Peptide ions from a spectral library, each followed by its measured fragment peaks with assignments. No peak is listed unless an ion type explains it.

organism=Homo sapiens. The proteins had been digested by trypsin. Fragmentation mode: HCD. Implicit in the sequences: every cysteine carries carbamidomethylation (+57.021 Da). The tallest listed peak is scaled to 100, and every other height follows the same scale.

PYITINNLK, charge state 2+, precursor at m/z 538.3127
    129.102 6 <y1-H2O>
    130.086 3 <y1-NH3>
    136.076 20 <Imm-Y>
    147.113 5 <y1>
    187.144 7 <int(IT-CO)>
    197.128 3 <int(IT-H2O)>
    200.139 1 <int(IN-CO)>
    215.139 6 <int(IT)>
    228.134 3 <int(IN)>
    229.093 6 <int(NN)>
    233.128 100 <a2>
    249.160 7 <int(YI-CO)>
    260.196 4 <y2>
    261.123 64 <b2>
    277.154 4 <int(YI)>
    329.181 3 <int(TIN)>
    342.176 7 <int(INN)>
    357.212 4 <y3-NH3>
    360.190 2 <int(YIT-H2O)>
    374.206 6 <b3>
    374.241 7 <y3>
    378.202 3 <int(YIT)>
    443.224 6 <int(TINN)>
    457.241 4 <b4-H2O>
    471.257 8 <y4-NH3>
    475.255 4 <b4>
    488.283 22 <y4>
    584.340 3 <y5-NH3>
    601.369 13 <y5>
    685.391 5 <y6-NH3>
    702.414 63 <y6>
    797.486 3 <y7-H2O>
    798.475 6 <y7-NH3>
    815.498 74 <y7>
    960.547 3 <y8-H2O>
    961.539 3 <y8-NH3>
    978.561 39 <y8>
Match probability: 99%

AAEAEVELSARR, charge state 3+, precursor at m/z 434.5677
    102.056 26 <Imm-E>
    112.088 5 <Imm-R-NH3>
    115.087 65 <a2>
    143.082 45 <b2>
    157.109 3 <y1-H2O>
    158.093 4 <y1-NH3>
    175.120 47 <y1>
    272.124 9 <b3>
    301.691 11 <y5^2>
    366.213 12 <y6^2>
    415.747 22 <y7^2>
    429.201 4 <int(EAEV)>
    471.262 9 <y8-H2O^2>
    472.263 14 <y4-NH3>
    480.270 30 <y8^2>
    489.291 4 <y4>
    515.788 90 <y9^2>
    571.305 29 <y10-H2O^2>
    580.309 100 <y10^2>
    585.347 9 <y5-NH3>
    602.374 8 <y5>
    615.830 35 <y11^2>
    714.390 4 <y6-NH3>
    731.412 4 <y6>
Match probability: 99%

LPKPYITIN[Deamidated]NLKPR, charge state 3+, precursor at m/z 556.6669
    136.076 14 <Imm-Y>
    175.119 15 <y1>
    183.149 13 <a2>
    187.144 15 <int(IT-CO)>
    211.144 13 <b2>
    215.139 8 <int(IT)>
    226.155 55 <int(PK)>
    230.078 4 <int(N[Deamidated]N)>
    233.129 28 <int(PY-CO)>
    261.124 41 <int(PY)>
    272.172 38 <y2>
    314.200 13 <y5^2>
    321.229 4 <b3-H2O>
    339.241 16 <b3>
    371.713 25 <y6^2>
    374.208 16 <int(PYI)>
    400.268 20 <y3>
    428.255 10 <y7^2>
    475.257 11 <int(PYIT)>
    478.772 10 <y8^2>
    486.619 14 <y12^3>
    513.355 16 <y4>
    518.971 7 <y13^3>
    519.306 11 <y13^3 iso1>
    535.322 10 <y9^2>
    599.359 6 <b5>
    610.360 4 <y5-NH3>
    616.854 7 <y10^2>
    627.396 44 <y5>
    656.374 12 <y11-H2O^2>
    665.379 66 <y11^2>
    700.402 11 <int(PKPYIT)>
    712.437 11 <b6>
    725.398 14 <y6-NH3>
    729.429 16 <y12^2>
    742.421 100 <y6>
    777.951 8 <y13^2>
    795.470 10 <b7-H2O>
    813.486 21 <b7>
    855.505 27 <y7>
    956.546 51 <y8>
    1069.634 24 <y9>
    1232.696 7 <y10>
    1329.755 7 <y11>
Match probability: 99%

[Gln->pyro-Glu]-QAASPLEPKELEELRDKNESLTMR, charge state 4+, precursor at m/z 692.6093
    131.082 8 <int(AS-CO)>
    141.066 1 <int(AS-H2O)>
    155.082 2 <a2>
    159.077 3 <int(AS)>
    175.120 2 <y1>
    183.077 2 <b2>
    183.150 3 <int(PL-CO)>
    211.145 2 <int(PL)>
    226.120 5 <a3>
    226.156 1 <int(PK)>
    254.115 8 <b3>
    313.152 15 <a4>
    323.136 8 <b4-H2O>
    340.188 8 <int(PLE)>
    341.147 20 <b4>
    407.209 3 <y3>
    420.190 3 <b5-H2O>
    427.220 1 <int(SPLE)>
    438.200 2 <b5>
    454.912 1 <y11^3>
    520.294 3 <y4>
    523.290 2 <a6>
    551.284 3 <b6>
    578.634 1 <y14^3>
    607.326 5 <y5>
    625.325 2 <y10^2>
    629.330 14 <y21^4>
    629.580 19 <y21^4 iso1>
    647.089 5 <y22^4>
    647.340 6 <y22^4 iso1>
    647.590 7 <y22^4 iso2>
    664.353 2 <y16^3>
    680.325 1 <b7>
    681.867 4 <y11^2>
    688.103 13 <parent-H2O^4>
    688.355 18 <parent-NH3^4>
    688.604 16 <parent-NH3^4 iso1>
    696.699 22 <y17^3>
    721.032 2 <b19^3>
    736.368 2 <y6>
    739.714 6 <y18^3>
    746.387 3 <y12^2>
    777.410 6 <y19^3>
    809.760 100 <y20^3>
    810.911 4 <y13^2>
    838.772 12 <y21^3>
    862.452 4 <y22^3>
    867.453 2 <y14^2>
    931.970 2 <y15^2>
    959.508 2 <b17^2>
    1034.523 1 <b10>
    1044.547 6 <y17^2>
Match probability: 99%

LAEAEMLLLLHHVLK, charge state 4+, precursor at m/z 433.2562
    110.071 3 <Imm-H>
    129.102 9 <y1-H2O>
    130.086 7 <y1-NH3>
    147.113 15 <y1>
    157.134 12 <a2>
    173.092 12 <int(AE-CO)>
    183.076 4 <int(AE-H2O)>
    185.128 14 <b2>
    199.181 28 <int(LL-CO)>
    201.087 18 <int(AE)>
    217.137 5 <int(ML-CO)>
    227.175 21 <int(LL)>
    237.135 2 <int(HV)>
    242.186 1 <y2-H2O>
    245.132 4 <int(ML)>
    251.150 2 <int(LH)>
    260.197 9 <y2>
    261.090 2 <int(EM)>
    272.124 8 <int(AEA)>
    275.125 2 <int(HH)>
    287.189 1 <y7^3>
    312.119 5 <int(EAE-H2O)>
    314.171 16 <b3>
    317.195 13 <y5^2>
    324.883 7 <y8^3>
    330.130 5 <int(EAE)>
    332.127 4 <int(AEM)>
    340.260 4 <int(LLL)>
    357.212 2 <a4>
    358.216 2 <int(MLL)>
    359.265 3 <y3>
    362.578 4 <y9^3>
    364.234 2 <int(LLH)>
    373.737 29 <y6^2>
    385.208 16 <b4>
    388.209 2 <int(LHH)>
    401.167 8 <int(AEAE)>
    406.258 2 <y10^3>
    430.279 61 <y7^2>
    461.170 1 <int(EAEM)>
    477.319 2 <int(LLLH)>
    486.256 7 <a5>
    486.821 100 <y8^2>
    496.240 4 <b5-H2O>
    496.324 13 <y4>
    501.294 1 <int(LLHH)>
    514.251 31 <b5>
    543.363 49 <y9^2>
    608.884 19 <y10^2>
    617.297 5 <a6>
    627.282 4 <b6-H2O>
    633.384 25 <y5>
    645.292 26 <b6>
    664.401 4 <y11-H2O^2>
    673.406 6 <y11^2>
    699.920 1 <y12-H2O^2>
    708.925 14 <y12^2>
    746.469 25 <y6>
    758.378 7 <b7>
    764.442 1 <y13-H2O^2>
    773.448 2 <y13^2>
    859.554 13 <y7>
    972.637 4 <y8>
Match probability: 99%